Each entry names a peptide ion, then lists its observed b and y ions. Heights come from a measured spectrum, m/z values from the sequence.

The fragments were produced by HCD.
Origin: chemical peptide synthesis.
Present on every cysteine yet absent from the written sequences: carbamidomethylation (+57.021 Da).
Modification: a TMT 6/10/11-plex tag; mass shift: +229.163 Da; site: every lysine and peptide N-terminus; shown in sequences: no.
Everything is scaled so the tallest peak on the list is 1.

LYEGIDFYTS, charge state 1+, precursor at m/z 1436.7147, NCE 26
343.2543 ... 0.09 (b1+)
506.3176 ... 0.13 (b2+)
635.3602 ... 0.30 (b3+)
692.3817 ... 0.18 (b4+)
805.4657 ... 0.37 (b5+)
920.4927 ... 1.00 (b6+)
931.4044 ... 0.01 (y8+)
1067.5610 ... 0.61 (b7+)
1094.4677 ... 0.06 (y9+)
1230.6244 ... 0.69 (b8+)
1331.6721 ... 0.39 (b9+)

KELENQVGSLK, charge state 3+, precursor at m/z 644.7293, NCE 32
294.2177 ... 0.01 (b1++)
358.7390 ... 0.13 (b2++)
376.2757 ... 0.18 (y1+)
415.2810 ... 0.08 (b3++)
479.8023 ... 0.22 (b4++)
489.3598 ... 0.09 (y2+)
536.8238 ... 0.26 (b5++)
576.3918 ... 0.13 (y3+)
600.8531 ... 1.00 (b6++)
633.4133 ... 0.87 (y4+)
650.3873 ... 0.49 (b7++)
678.8980 ... 0.15 (b8++)
716.4707 ... 0.02 (b2+)
722.4140 ... 0.11 (b9++)
732.4817 ... 0.28 (y5+)
778.9561 ... 0.04 (b10++)
829.5547 ... 0.02 (b3+)
860.5403 ... 0.04 (y6+)
958.5974 ... 0.06 (b4+)
974.5832 ... 0.08 (y7+)
1072.6403 ... 0.06 (b5+)
1103.6259 ... 0.03 (y8+)
1200.6989 ... 0.04 (b6+)
1216.7098 ... 0.02 (y9+)
1299.7672 ... 0.02 (b7+)

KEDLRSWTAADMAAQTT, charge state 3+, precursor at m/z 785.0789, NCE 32
120.0655 ... 0.12 (y1+)
221.1132 ... 0.25 (y2+)
349.1718 ... 0.04 (y3+)
358.7390 ... 0.01 (b2++)
416.2525 ... 0.15 (b3++)
550.8450 ... 0.03 (b5++)
587.4281 ... 0.02 (b1+)
687.4007 ... 0.02 (b7++)
716.4707 ... 0.02 (b2+)
737.9246 ... 0.03 (b8++)
808.9617 ... 0.10 (b10++)
831.4976 ... 0.24 (b3+)
866.4752 ... 1.00 (b11++)
931.9954 ... 0.44 (b12++)
967.5139 ... 0.68 (b13++)
1003.0325 ... 0.60 (b14++)
1067.0618 ... 0.20 (b15++)

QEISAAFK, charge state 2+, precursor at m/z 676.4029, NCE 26
358.2288 ... 0.64 (b1+)
376.2757 ... 0.50 (y1+)
487.2714 ... 0.82 (b2+)
523.3442 ... 0.36 (y2+)
594.3813 ... 0.40 (y3+)
600.3555 ... 0.81 (b3+)
665.4184 ... 0.33 (y4+)
687.3875 ... 0.37 (b4+)
752.4504 ... 1.00 (y5+)
758.4246 ... 0.33 (b5+)
829.4617 ... 0.39 (b6+)
865.5345 ... 0.56 (y6+)
976.5301 ... 0.31 (b7+)
994.5771 ... 0.55 (y7+)

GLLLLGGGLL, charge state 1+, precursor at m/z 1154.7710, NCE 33
287.1917 ... 0.10 (b1+)
400.2757 ... 0.42 (b2+)
513.3598 ... 0.84 (b3+)
626.4438 ... 1.00 (b4+)
739.5280 ... 0.48 (b5+)
796.5494 ... 0.25 (b6+)
853.5709 ... 0.15 (b7+)
910.5923 ... 0.28 (b8+)
1023.6764 ... 0.24 (b9+)

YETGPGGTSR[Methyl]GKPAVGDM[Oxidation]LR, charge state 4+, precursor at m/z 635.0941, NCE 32
175.1190 ... 0.20 (y1+)
288.2030 ... 0.03 (y2+)
393.2336 ... 0.30 (b1+)
435.2384 ... 0.28 (y3+)
437.7262 ... 0.05 (y8++)
515.9626 ... 0.02 (y12+++)
522.2761 ... 0.64 (b2+)
555.3104 ... 0.11 (b12+++)
587.6614 ... 0.02 (b13+++)
607.2868 ... 0.04 (y5+)
611.3404 ... 0.10 (b14+++)
623.3238 ... 0.29 (b3+)
625.3223 ... 0.47 (b10++)
639.0176 ... 0.11 (y17+++)
644.3632 ... 0.32 (b15+++)
644.8658 ... 0.47 (y10++)
663.3704 ... 0.05 (b16+++)
672.7001 ... 0.74 (y18+++)
680.3453 ... 1.00 (b4+)
701.7127 ... 1.00 (b17+++)
706.3552 ... 0.02 (y6+)
715.7143 ... 0.09 (y19+++)
750.7245 ... 0.13 (b18+++)
788.4192 ... 0.22 (b19+++)
823.9641 ... 0.20 (y13++)
834.4195 ... 0.16 (b6+)
874.4451 ... 0.05 (y8+)
880.9856 ... 0.10 (y15++)
958.0227 ... 0.09 (y17++)

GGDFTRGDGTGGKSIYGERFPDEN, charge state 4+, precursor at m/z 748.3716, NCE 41
133.0608 ... 0.08 (y1+)
262.1034 ... 0.02 (y2+)
287.1917 ... 0.05 (b1+)
344.2131 ... 0.05 (b2+)
377.1303 ... 0.02 (y3+)
432.2323 ... 0.09 (b6++)
459.2401 ... 1.00 (b3+)
474.1831 ... 0.12 (y4+)
518.2565 ... 0.46 (b8++)
555.6301 ... 0.04 (b13+++)
584.6407 ... 0.10 (b14+++)
606.3085 ... 0.26 (b4+)
621.2515 ... 0.05 (y5+)
622.3354 ... 0.08 (b15+++)
676.6899 ... 0.05 (b16+++)
695.6970 ... 0.03 (b17+++)
707.3562 ... 0.10 (b5+)
738.7112 ... 0.11 (b18+++)
777.3526 ... 0.07 (y6+)
842.4306 ... 0.03 (y12++)
844.7487 ... 0.04 (y21+++)
899.4521 ... 0.02 (y14++)
963.4166 ... 0.06 (y8+)
978.4866 ... 0.09 (y16++)
1035.5057 ... 0.05 (b8+)
1126.4800 ... 0.07 (y9+)
1326.5961 ... 0.02 (y11+)

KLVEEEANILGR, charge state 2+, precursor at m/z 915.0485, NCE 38
175.1190 ... 0.51 (y1+)
232.1404 ... 0.12 (y2+)
345.2245 ... 0.07 (y3+)
572.3515 ... 0.06 (y5+)
587.4281 ... 0.46 (b1+)
593.8578 ... 0.24 (b6++)
629.3764 ... 0.31 (b7++)
643.3886 ... 0.25 (y6+)
686.3978 ... 1.00 (b8++)
700.5121 ... 0.16 (b2+)
742.9399 ... 0.24 (b9++)
772.4312 ... 0.17 (y7+)
799.5806 ... 0.11 (b3+)
901.4738 ... 0.17 (y8+)
928.6232 ... 0.13 (b4+)
1030.5164 ... 0.08 (y9+)
1057.6658 ... 0.13 (b5+)
1129.5848 ... 0.14 (y10+)
1186.7084 ... 0.08 (b6+)
1242.6688 ... 0.19 (y11+)
1371.7885 ... 0.15 (b8+)